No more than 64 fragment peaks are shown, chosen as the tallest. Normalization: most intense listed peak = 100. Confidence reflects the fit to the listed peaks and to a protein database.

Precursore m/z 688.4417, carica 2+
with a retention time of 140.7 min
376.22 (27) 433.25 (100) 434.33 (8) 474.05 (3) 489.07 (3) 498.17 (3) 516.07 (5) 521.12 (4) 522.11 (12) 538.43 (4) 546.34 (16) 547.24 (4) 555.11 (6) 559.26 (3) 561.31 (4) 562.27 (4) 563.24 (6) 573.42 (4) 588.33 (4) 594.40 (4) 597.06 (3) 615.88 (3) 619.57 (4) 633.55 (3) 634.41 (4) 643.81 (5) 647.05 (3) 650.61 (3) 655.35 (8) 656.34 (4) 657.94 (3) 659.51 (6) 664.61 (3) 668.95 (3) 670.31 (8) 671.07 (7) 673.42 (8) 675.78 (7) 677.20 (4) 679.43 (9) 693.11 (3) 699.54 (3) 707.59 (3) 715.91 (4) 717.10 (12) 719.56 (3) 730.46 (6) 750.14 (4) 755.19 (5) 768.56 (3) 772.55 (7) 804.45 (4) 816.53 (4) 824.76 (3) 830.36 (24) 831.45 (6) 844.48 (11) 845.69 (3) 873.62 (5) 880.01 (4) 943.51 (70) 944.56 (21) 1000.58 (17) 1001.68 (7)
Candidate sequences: {"VLVYELLLGK(tmt)": "tentative, 50%", "(tmt)-SPFRLLGK(tmt)": "tentative, 45%"}
Peak identities for the first candidate: 376.22 y1; 433.25 y2; 434.33 y2 M+1; 546.34 y3; 547.24 y3 M+1; 659.51 y4; 679.43 precursor-H2O++; 772.55 y5; 830.36 b7; 831.45 b7 M+1; 943.51 b8; 944.56 b8 M+1; 1000.58 b9; 1001.68 b9 M+1

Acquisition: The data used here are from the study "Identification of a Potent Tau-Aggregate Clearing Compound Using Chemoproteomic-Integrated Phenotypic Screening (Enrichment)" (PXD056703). Species sampled: Homo sapiens. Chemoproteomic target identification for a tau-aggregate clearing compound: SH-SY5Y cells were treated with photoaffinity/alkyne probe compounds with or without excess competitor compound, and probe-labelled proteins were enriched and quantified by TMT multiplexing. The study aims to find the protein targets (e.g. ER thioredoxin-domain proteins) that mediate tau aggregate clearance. The digestion used trypsin. How were the spectra acquired? On Orbitrap Fusion Lumos, using CID. Expect fragment mass errors of up to 0.5 m/z.